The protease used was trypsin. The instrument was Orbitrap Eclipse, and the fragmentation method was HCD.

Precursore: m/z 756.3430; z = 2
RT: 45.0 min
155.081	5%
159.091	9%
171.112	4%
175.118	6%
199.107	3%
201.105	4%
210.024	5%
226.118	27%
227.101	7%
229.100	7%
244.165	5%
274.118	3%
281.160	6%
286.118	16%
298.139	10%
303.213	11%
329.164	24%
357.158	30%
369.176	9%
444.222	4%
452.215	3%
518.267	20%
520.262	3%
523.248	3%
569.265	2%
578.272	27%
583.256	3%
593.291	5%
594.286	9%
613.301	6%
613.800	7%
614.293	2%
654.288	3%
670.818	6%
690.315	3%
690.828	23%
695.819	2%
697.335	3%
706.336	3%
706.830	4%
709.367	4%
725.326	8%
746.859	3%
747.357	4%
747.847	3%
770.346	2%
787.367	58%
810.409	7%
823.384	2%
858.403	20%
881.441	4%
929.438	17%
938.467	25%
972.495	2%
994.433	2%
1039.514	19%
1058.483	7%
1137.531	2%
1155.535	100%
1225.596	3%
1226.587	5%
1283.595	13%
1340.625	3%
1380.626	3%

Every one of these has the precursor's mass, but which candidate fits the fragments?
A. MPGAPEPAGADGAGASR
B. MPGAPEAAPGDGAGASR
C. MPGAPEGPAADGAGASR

B

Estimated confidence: 0.99
Matched peaks:
| m/z | ion |
|---|---|
| 155.081 | internal PG |
| 175.118 | y(1) |
| 199.107 | internal PE-CO |
| 201.105 | a(2) |
| 226.118 | internal PGA |
| 227.101 | internal PE |
| 229.100 | b(2) |
| 286.118 | b(3) |
| 298.139 | internal APE |
| 329.164 | a(4) |
| 357.158 | b(4) |
| 369.176 | internal APEA |
| 444.222 | y(5)-NH3 |
| 452.215 | internal PGAPE |
| 518.267 | y(6) |
| 523.248 | internal PGAPEA |
| 569.265 | y(13)-H2O++ |
| 578.272 | y(13)++ |
| 583.256 | b(6) |
| 654.288 | b(7) |
| 690.315 | y(8) |
| 690.828 | y(16)++ |
| 697.335 | a(8) |
| 725.326 | b(8) |
| 770.346 | y(9)-NH3 |
| 787.367 | y(9) |
| 858.403 | y(10) |
| 929.438 | y(11) |
| 994.433 | b(11) |
| 1058.483 | y(12) |
| 1137.531 | y(13)-H2O |
| 1155.535 | y(13) |
| 1283.595 | y(15) |